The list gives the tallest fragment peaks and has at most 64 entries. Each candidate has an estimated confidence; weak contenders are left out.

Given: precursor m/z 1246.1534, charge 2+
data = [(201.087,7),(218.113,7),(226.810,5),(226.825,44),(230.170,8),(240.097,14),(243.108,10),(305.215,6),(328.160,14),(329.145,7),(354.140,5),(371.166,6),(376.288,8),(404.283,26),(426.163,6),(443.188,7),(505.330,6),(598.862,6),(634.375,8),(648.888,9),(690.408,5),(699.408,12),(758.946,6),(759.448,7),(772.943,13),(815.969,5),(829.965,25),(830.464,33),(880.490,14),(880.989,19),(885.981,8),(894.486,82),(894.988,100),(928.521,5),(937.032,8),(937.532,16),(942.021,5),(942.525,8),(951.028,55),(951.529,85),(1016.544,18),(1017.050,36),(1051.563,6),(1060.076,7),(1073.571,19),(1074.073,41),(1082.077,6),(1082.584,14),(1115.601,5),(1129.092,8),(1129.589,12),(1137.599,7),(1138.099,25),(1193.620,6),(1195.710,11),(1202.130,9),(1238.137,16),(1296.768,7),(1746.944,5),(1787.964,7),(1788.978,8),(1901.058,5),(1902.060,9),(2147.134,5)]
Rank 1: (tmtpro)-VTEK(tmtpro)ETTFNELMNQQA
Conf.: 0.99
Elemental formula: C95[13C]14H177N23[15N]4O36S; Precursor mass error: +0.0 ppm; Explained intensity: 70%; Backbone bonds with an ion: 12 of 15; Measured neutral mass: 2490.292 Da
Peak labels: 201.087 y2-NH3, 218.113 y2, 305.215 whole tag, 328.160 y3-H2O, 329.145 y3-NH3, 371.166 NQQ internal, 376.288 a1, 404.283 b1, 443.188 y4-NH3, 505.330 b2, 634.375 b3, 772.943 b8(2+), 829.965 b9(2+), 830.464 b9(2+) M+1, 885.981 b10-NH3(2+), 894.486 b10(2+), 894.988 b10(2+) M+1, 942.021 b11-H2O(2+), 942.525 b11-H2O(2+) M+1, 951.028 b11(2+), 951.529 b11(2+) M+1, 1016.544 b12(2+), 1017.050 b12(2+) M+1, 1073.571 b13(2+), 1074.073 b13(2+) M+1, 1129.092 b14-NH3(2+), 1129.589 b14-NH3(2+) M+1, 1137.599 b14(2+), 1195.710 b5, 1296.768 b6, 1787.964 b10, 1788.978 b10 M+1, 1901.058 b11, 1902.060 b11 M+1

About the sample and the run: Digestion: trypsin. MS used: Orbitrap Fusion Lumos.